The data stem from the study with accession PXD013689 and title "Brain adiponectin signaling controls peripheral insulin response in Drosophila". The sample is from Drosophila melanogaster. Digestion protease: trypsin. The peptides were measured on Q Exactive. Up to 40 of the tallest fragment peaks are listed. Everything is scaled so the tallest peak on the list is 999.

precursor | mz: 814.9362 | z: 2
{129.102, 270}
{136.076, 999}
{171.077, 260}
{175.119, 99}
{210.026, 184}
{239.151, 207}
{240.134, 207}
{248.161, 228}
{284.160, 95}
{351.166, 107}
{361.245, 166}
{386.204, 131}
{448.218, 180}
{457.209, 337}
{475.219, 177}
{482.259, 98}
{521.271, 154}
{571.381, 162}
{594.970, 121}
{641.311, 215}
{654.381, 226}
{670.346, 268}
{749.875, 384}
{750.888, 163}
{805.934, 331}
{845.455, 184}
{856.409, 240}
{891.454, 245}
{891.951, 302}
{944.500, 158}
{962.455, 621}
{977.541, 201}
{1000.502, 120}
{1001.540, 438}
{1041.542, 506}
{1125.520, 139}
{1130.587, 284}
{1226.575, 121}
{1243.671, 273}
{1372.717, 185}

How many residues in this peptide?
Residues: 14.

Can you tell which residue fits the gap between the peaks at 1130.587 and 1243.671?
gap=113.084; residue=leucine or isoleucine (L/I); residue mass=113.084

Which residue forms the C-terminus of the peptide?
Lysine (K)

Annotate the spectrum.
1001.54 [y9]; 805.93 [prec-H2O 2+]; 1130.59 [y10]; 1243.67 [y11]; 129.10 [y1-H2O]; 248.16 [y2]; 240.13 [b2-NH3]; 239.15 [b2-H2O]; 1372.72 [y12]; 845.46 [y7]; 361.25 [y3]; 571.38 [y5]; 386.20 [b3]; 482.26 [b4-NH3]

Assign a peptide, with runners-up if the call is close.
QKELEGVC[+57.0215]NPIITK
Assignment confidence: 0.99

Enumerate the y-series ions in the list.
y2, y3, y5, y7, y9, y10, y11 and y12.

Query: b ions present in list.
b3.